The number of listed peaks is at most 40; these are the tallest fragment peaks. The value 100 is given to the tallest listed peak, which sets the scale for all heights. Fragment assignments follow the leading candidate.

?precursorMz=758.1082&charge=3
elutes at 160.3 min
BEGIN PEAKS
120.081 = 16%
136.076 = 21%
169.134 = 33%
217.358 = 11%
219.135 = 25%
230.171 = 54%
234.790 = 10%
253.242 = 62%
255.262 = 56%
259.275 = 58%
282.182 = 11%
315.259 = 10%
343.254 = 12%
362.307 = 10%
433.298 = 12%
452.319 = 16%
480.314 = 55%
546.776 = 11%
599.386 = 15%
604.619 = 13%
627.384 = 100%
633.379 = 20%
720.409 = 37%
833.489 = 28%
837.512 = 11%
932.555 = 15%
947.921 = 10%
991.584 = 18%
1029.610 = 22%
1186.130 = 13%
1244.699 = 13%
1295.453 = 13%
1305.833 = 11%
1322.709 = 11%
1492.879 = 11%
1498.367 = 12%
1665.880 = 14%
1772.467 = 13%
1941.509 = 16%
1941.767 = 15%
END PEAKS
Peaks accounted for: 633.38 = y3 +AE(+57.02)K(+229.16), 720.41 = y4 +S, 833.49 = y5 +I, 932.56 = y6 +V, 1029.61 = y7 +P, 343.25 = b1 +(+229.16)-I, 480.31 = b2 +H, 627.38 = b3 +F, 837.51 = b5 +PL, 991.58 = b7-H2O, 315.26 = a1, 452.32 = a2, 599.39 = a3, 282.18 = internal PLA, 120.08 = imm F, 136.08 = imm Y, 230.17 = cleaved tag
Rank 1: (+229.16)-IHFPLATYAPVISAE(+57.02)K(+229.16), fair
Neutral mass: 2271.303 Da

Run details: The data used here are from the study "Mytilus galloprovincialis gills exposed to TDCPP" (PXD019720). The sample was sourced from Mytilus galloprovincialis. The sample: run type: fraction series; material: gills; mixed conditions: control, solvent control (acetone) and TDCPP 10 µg/L at 7 and 28 days; extract: high pH reversed-phase peptide fraction; fraction: fraction 7. Digestion protease: trypsin. Run on LTQ Orbitrap Elite.